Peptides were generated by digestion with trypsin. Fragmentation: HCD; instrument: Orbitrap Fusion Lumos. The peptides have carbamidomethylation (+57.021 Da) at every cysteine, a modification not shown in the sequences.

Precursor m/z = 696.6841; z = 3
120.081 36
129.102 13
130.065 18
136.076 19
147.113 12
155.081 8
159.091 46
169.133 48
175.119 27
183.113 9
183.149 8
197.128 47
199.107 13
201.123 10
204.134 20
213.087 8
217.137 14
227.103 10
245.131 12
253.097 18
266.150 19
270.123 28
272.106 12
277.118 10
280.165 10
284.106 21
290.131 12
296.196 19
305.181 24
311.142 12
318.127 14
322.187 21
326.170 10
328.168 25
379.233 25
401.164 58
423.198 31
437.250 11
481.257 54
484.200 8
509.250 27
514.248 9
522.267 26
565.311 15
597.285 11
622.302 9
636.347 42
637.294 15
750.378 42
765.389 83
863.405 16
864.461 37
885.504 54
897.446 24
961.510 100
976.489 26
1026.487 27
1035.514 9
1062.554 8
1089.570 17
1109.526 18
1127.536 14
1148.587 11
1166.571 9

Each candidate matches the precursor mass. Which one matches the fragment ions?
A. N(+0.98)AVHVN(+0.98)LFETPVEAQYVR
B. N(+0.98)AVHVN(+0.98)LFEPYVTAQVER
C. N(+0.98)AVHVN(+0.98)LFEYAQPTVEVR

N(+0.98)AVHVN(+0.98)LFETPVEAQYVR, option A. Match counts for b and y ions: 16 for A, 9 for B and 8 for C.

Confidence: 95%
Explained peaks:
175.119	y1
437.250	y3
565.311	y4
636.347	y5
765.389	y6
864.461	y7
961.510	y8
481.257	y8++
1062.554	y9
423.198	b4
522.267	b5
637.294	b6
750.378	b7
897.446	b8
1026.487	b9
1127.536	b10
1109.526	b10-H2O
169.133	internal PV-CO
197.128	internal PV
199.107	internal TP
277.118	internal FE
326.170	internal PVE
120.081	F immonium
136.076	Y immonium